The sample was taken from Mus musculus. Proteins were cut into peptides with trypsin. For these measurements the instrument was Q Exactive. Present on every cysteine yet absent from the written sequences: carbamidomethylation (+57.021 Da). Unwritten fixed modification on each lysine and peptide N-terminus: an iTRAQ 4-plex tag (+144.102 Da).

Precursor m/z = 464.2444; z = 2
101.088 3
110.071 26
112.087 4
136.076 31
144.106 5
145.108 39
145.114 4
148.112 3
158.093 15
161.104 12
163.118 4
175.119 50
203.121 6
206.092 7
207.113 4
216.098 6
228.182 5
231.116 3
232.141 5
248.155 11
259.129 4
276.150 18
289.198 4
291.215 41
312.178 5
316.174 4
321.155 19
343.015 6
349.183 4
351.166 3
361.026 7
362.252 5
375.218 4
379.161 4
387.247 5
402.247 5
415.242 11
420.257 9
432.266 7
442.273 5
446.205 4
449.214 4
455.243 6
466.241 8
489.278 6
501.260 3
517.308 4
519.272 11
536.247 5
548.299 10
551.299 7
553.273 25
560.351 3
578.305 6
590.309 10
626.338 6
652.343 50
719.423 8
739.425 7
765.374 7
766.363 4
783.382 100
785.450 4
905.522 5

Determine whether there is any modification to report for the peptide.
No.

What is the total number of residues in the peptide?
Peptide length = 7 residues.

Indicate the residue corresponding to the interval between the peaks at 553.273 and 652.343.
Measured gap 99.070 versus residue mass 99.068: a match to valine (V).

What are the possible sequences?
MVSGAYR
How sure: high

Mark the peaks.
112.087 -> Imm-R-NH3; 136.076 -> Imm-Y; 145.108 -> tag ion; 158.093 -> y1-NH3; 175.119 -> y1; 216.098 -> SGA internal; 248.155 -> a1; 276.150 -> b1; 321.155 -> y2-NH3; 375.218 -> b2; 379.161 -> SGAY internal; 449.214 -> y4-NH3; 455.243 -> precursor-H2O 2+; 466.241 -> y4; 501.260 -> b4-H2O; 519.272 -> b4; 536.247 -> y5-NH3; 553.273 -> y5; 590.309 -> b5; 652.343 -> y6

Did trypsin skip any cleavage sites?
None present.

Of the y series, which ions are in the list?
y1, y4, y5 and y6.